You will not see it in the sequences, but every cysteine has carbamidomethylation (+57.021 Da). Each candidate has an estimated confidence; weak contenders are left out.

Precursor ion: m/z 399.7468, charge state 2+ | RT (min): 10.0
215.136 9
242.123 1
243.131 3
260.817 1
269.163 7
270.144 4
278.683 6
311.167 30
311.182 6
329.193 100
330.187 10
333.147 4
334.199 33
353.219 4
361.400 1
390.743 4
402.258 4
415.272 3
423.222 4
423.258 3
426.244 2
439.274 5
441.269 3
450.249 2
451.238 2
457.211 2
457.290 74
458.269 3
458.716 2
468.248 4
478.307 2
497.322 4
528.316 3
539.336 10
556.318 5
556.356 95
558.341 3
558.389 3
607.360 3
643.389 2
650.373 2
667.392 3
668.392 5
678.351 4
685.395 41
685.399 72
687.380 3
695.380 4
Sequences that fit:
1. IEVKPGR (high, 99%)
Molecular formula: C35H63N11O10 | Theoretical neutral mass: 797.4759 Da | Precursor mass error: +3.9 ppm | Explained intensity: 69% | Protein's organism: Brucella abortus | Stretches of unproven order: P5-R7
Peaks accounted for: 215.136 (a2), 243.131 (b2), 278.683 (y5(2+)), 311.182 (y3-18), 329.193 (y3), 334.199 (y6-18(2+)), 390.743 (prec-18(2+)), 457.290 (y4), 539.336 (y5-17), 556.356 (y5), 667.392 (y6-18), 685.399 (y6)

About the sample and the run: Sample: Brucella abortus. Sample conditions: material: cell lysate; extract: Strep-tag affinity pull-down of MpcA (MagStrep XT beads). The peptides result from digestion with trypsin. Source instrument: timsTOF Pro.